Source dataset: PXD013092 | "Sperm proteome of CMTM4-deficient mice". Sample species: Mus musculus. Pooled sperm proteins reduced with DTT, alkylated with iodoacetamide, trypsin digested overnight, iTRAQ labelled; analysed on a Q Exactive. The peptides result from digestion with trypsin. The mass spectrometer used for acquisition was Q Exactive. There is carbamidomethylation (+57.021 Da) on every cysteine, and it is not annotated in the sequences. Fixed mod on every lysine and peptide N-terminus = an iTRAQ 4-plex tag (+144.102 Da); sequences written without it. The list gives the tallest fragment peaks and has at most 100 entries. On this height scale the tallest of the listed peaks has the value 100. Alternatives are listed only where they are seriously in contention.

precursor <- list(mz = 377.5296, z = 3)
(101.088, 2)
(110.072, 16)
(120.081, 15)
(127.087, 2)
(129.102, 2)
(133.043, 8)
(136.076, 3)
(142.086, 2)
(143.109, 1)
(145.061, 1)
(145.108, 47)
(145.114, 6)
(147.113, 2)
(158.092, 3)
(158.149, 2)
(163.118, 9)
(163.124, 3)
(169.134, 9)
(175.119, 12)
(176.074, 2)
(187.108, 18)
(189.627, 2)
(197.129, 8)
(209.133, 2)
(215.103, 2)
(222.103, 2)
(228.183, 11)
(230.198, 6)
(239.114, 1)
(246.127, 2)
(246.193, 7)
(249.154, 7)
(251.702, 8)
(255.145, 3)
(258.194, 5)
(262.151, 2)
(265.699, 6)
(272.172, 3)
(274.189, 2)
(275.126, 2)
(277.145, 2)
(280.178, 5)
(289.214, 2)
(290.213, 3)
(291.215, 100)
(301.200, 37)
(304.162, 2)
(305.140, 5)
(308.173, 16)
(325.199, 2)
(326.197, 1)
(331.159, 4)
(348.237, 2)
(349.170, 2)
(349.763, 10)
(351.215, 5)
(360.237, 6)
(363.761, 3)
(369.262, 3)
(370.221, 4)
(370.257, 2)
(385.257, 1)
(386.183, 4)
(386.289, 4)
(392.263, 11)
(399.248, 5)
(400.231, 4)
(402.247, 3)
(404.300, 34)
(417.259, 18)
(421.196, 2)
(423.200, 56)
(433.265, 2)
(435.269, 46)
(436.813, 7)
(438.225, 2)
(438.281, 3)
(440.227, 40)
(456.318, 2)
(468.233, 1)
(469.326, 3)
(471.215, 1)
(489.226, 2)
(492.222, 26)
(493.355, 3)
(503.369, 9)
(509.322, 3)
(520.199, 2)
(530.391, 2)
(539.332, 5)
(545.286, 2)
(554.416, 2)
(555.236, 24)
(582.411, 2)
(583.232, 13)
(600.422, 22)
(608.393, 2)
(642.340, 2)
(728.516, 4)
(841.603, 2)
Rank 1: YDCLGSK 0.95
Mass error: -1.0 ppm
Share of listed intensity explained: 41%
Bonds covered: 6 of 6
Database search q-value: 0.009
Source protein: Outer dense fiber protein 1 (Odf1, Q61999)
Residues: 144-150
Taxon: Mus musculus
Residues the ladder does not order: none
Fragment matches: 133.043 imm(C(cam)), 136.076 imm(Y), 145.108 tag ion, 189.627 y2^2, 209.133 y3-H2O^2, 274.189 y1-NH3, 280.178 a1, 291.215 y1, 308.173 b1, 360.237 y2-H2O, 417.259 y3-H2O, 423.200 b2, 435.269 y3, 555.236 a3, 583.232 b3